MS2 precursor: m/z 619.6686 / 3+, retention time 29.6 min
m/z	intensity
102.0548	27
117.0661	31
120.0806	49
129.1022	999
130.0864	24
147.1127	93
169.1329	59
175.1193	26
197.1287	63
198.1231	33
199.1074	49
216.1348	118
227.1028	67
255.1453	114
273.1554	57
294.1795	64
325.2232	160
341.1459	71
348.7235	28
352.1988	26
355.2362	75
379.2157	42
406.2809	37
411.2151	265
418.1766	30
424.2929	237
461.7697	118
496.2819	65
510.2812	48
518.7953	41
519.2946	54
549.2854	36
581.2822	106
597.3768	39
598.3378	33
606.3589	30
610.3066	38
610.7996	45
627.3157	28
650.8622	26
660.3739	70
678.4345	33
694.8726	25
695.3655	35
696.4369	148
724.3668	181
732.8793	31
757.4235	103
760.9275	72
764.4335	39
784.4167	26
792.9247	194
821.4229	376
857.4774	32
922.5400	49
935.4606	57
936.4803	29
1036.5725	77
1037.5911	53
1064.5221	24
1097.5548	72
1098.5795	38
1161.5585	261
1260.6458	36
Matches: {"GSKPVKVPENPPSM(ox)VFK": "firm, 99%"}
Molecular formula: C84H137N21O24S
Mass error: -1.4 ppm
Bond coverage: 12 of 16
Organism: Homo sapiens
Residues the ladder does not order: G1-K3, P4-V5, S13-M14
Assignments: [(147.1127, "y1"), (294.1795, "y2"), (197.1287, "y3^2"), (627.3157, "y5"), (724.3668, "y6"), (821.4229, "y7"), (411.2151, "y7^2"), (935.4606, "y8"), (1064.5221, "y9"), (1161.5585, "y10"), (581.2822, "y10^2"), (1260.6458, "y11"), (694.8726, "y12^2"), (792.9247, "y14^2"), (273.1554, "b3"), (597.3768, "b6"), (696.4369, "b7"), (348.7235, "b7^2"), (922.5400, "b9"), (461.7697, "b9^2"), (1036.5725, "b10"), (518.7953, "b10^2"), (732.8793, "b14^2"), (129.1022, "y1-H2O"), (130.0864, "y1-NH3"), (660.3739, "y6-CH4SO"), (757.4235, "y7-CH4SO"), (379.2157, "y7-CH4SO^2"), (1097.5548, "y10-CH4SO"), (549.2854, "y10-CH4SO^2"), (760.9275, "y14-CH4SO^2"), (784.4167, "y14-NH3^2"), (255.1453, "b3-H2O"), (352.1988, "b4-H2O"), (678.4345, "b7-H2O"), (510.2812, "b10-NH3^2"), (117.0661, "a2"), (598.3378, "prec-CH4SO^3"), (198.1231, "int SK-H2O"), (199.1074, "int PE-CO"), (216.1348, "int SK"), (227.1028, "int PE"), (325.2232, "int KPV"), (341.1459, "int PEN"), (424.2929, "int PVKV"), (102.0548, "E immonium"), (120.0806, "F immonium")]

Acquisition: Sample origin: Homo sapiens. The method of fragmentation was HCD.